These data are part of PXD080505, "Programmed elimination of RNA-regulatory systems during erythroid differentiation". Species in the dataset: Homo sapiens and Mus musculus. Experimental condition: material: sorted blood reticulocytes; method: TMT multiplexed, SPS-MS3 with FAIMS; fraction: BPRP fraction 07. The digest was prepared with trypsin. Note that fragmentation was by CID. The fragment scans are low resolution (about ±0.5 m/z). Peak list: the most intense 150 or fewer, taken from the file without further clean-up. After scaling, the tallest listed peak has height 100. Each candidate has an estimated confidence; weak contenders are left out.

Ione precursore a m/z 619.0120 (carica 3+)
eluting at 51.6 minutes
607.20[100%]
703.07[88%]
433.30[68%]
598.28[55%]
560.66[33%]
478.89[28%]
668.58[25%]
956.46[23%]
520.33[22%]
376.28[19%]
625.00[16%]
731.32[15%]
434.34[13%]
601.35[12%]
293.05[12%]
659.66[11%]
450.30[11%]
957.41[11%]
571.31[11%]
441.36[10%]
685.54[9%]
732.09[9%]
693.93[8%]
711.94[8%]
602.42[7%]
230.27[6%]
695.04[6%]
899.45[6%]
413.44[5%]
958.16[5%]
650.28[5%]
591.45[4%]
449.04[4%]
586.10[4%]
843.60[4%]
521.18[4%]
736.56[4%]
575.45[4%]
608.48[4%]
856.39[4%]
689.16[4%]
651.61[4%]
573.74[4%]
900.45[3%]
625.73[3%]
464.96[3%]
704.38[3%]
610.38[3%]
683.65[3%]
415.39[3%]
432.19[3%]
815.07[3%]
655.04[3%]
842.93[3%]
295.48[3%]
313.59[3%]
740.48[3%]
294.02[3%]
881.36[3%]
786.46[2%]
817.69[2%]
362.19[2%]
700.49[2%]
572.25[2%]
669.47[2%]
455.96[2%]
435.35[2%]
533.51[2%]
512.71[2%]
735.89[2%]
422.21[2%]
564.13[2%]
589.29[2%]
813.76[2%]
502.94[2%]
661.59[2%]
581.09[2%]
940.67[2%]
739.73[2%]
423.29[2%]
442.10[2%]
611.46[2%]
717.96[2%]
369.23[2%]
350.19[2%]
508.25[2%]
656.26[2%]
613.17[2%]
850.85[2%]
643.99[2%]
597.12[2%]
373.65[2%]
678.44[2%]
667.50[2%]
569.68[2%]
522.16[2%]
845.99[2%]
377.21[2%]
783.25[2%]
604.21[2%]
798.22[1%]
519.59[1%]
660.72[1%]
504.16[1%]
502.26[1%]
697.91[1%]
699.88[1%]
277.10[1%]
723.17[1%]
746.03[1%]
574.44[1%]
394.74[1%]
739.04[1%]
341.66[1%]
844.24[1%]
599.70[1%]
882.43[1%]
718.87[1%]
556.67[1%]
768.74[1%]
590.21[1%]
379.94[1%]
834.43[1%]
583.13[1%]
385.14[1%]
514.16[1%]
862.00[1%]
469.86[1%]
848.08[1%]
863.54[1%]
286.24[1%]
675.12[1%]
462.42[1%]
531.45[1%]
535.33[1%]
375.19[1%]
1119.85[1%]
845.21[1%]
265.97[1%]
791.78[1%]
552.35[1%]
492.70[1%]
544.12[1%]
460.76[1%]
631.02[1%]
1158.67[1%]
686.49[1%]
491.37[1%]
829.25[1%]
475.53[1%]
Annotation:
376.28	y(1) +K[+229.1629]
433.30	y(2) +G
520.33	y(3) +S
607.20	y(4) +S
736.56	y(5) +E
899.45	y(6) +Y
450.30	y(6)^2
571.31	b(3) +[+229.1629]-DLI
685.54	b(4) +N
786.46	b(5) +T
843.60	b(6) +G
956.46	b(7) +I
478.89	b(7)^2
560.66	b(8)^2 +Y
625.00	b(9)^2 +E
668.58	b(10)^2 +S
711.94	b(11)^2 +S
740.48	b(12)^2 +G
441.36	y(6)-H2O^2
659.66	b(10)-H2O^2
703.07	b(11)-H2O^2
731.32	b(12)-H2O^2
377.21	y(1)+i
434.34	y(2)+i
521.18	y(3)+i
572.25	b(3)+i
686.49	b(4)+i
900.45	y(6)+i
957.41	b(7)+i
ID: [+229.1629]-DLINTGIYESSGK[+229.1629]
ID confidence: firm, 99%
Mods: a TMT 6/10/11-plex tag on the N-terminus and a TMT 6/10/11-plex tag on K13; Formula: C76[13C]8H137N17[15N]2O27; Monoisotopic mass: 1854.0140 Da; Bond coverage: 10 of 12; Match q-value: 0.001; Precursor neutral mass: 1854.014 Da; Order not fixed by the main ion series: D1-I3